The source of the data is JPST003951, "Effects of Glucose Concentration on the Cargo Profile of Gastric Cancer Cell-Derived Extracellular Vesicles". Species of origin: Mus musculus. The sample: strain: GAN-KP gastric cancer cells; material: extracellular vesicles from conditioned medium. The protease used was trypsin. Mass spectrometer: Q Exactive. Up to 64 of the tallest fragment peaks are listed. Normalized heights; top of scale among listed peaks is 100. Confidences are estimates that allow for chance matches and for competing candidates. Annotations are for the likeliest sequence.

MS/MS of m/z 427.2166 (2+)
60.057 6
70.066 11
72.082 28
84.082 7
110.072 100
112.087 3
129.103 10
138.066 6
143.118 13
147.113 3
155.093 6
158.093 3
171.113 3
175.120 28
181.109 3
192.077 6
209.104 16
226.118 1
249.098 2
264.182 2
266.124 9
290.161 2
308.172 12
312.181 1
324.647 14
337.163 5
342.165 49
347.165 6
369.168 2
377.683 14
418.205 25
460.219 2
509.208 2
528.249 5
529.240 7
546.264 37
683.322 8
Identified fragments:
175.120: y1 +R
347.165: y3 +GD
418.205: y4 +A
546.264: y5 +Q
683.322: y6 +H
342.165: y6++
377.683: y7++ +A
171.113: b2 +VA
308.172: b3 +H
158.093: y1-NH3
528.249: y5-H2O
529.240: y5-NH3
369.168: y7-NH3++
290.161: b3-H2O
143.118: a2
181.109: int. AH-CO
209.104: int. AH
266.124: int. HQ
337.163: int. AHQ
72.082: imm V
110.072: imm H
112.087: imm R-NH3
Best match: VAHQAGDR (confidence 0.99)
Modified residues: none
Formula: C34H56N14O12
Intensity explained: 83%
Bond coverage: 6 of 7
From protein: Major vault protein (Mvp, Q9EQK5)
Protein positions: 349-356
Order taken from the database: G6-D7